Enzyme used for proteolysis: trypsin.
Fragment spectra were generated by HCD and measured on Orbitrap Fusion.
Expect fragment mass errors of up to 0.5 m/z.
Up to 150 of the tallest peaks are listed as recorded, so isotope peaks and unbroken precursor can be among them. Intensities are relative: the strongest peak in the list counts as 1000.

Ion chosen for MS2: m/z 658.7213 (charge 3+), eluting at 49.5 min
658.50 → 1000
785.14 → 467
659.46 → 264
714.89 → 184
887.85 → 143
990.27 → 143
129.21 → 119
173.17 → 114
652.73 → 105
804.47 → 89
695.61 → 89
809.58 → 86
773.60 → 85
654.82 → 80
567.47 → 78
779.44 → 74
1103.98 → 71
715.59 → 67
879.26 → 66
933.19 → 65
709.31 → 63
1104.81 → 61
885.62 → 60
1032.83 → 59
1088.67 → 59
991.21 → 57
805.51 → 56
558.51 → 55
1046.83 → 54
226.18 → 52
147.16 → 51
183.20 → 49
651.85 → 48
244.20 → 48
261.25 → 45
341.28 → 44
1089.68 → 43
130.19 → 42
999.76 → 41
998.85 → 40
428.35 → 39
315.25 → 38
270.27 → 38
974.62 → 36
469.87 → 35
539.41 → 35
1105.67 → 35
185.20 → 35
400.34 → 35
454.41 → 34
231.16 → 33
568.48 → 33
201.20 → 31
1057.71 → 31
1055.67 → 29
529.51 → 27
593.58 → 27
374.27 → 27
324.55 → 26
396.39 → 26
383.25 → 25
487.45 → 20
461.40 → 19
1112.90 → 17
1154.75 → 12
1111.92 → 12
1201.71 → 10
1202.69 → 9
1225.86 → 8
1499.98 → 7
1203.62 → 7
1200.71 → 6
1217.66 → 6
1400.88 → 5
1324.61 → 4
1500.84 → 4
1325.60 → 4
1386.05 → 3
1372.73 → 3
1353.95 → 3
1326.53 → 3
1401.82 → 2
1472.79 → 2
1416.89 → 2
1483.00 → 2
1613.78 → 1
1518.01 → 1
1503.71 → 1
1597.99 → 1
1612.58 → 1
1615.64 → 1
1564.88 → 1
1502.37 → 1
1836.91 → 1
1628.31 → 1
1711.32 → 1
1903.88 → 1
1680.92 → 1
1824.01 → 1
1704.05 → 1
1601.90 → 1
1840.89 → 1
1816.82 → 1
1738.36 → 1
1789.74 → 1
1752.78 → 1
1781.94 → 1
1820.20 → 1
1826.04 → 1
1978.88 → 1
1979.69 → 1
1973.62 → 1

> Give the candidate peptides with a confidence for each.
  SINSRVFIGNLNTALVKK [high, 90%]
  SINSRVFIGNLNTAIVKK [very low, 10%]
The sequence fits with Ile and with Leu.

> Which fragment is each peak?
  129.21 y1-H2O
  147.16 y1
  173.17 a2
  183.20 b2-H2O
  201.20 b2
  244.20 y4^2+
  315.25 b3
  374.27 y3
  487.45 y4
  529.51 y10^2+
  558.51 y5
  652.73 p-H2O^3+
  773.60 y7
  804.47 b7
  805.51 b7 13C
  887.85 y16^2+
  974.62 b9
  1057.71 y10
  1088.67 b10
  1089.68 b10 13C
  1201.71 b11
  1202.69 b11 13C

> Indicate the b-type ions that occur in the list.
b2, b3, b7, b9, b10 and b11.

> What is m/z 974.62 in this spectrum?
The identity of the m/z 974.62 peak is b9: the first 9 residues (SINSRVFIG), charge 1+.

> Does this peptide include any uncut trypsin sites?
Count: 2. Location: after R5 and K17.

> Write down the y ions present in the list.
y1, y3, y4, y5, y7, y10 and y16.